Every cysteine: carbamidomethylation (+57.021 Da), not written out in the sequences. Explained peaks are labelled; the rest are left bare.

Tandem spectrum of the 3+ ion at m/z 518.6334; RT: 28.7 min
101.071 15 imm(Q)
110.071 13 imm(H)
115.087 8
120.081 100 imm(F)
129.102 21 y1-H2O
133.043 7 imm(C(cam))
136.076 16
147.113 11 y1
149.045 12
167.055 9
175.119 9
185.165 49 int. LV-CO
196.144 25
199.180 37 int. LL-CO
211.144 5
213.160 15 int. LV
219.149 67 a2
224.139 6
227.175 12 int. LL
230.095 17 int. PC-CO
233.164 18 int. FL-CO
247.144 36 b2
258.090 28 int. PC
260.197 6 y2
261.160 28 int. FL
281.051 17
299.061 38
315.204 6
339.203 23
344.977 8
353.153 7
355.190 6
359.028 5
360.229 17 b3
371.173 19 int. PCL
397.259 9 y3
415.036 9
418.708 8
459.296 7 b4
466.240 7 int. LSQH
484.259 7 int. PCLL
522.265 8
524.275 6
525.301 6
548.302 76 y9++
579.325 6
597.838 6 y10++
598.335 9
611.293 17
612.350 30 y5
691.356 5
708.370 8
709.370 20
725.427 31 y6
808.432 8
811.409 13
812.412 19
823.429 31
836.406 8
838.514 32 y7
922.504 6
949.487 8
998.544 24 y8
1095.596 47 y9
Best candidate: VFLVPCLLSQHLK [0.99]
Mods: only the fixed ones; Chemical formula: C73H120N18O17S; Calculated mass: 1552.8800 Da; Bonds covered: 10 of 12; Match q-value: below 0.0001; Observed mass: 1552.878 Da; Order not fixed by the main ion series: V1-F2, S9-Q10

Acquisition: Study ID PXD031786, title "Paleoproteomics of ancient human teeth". The biological source of the sample is Homo sapiens. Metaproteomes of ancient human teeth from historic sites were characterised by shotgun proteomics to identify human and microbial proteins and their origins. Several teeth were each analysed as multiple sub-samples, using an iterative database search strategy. Recorded for this sample: material: ancient tooth. The peptides result from digestion with trypsin. Instrument of acquisition: Orbitrap Exploris 480.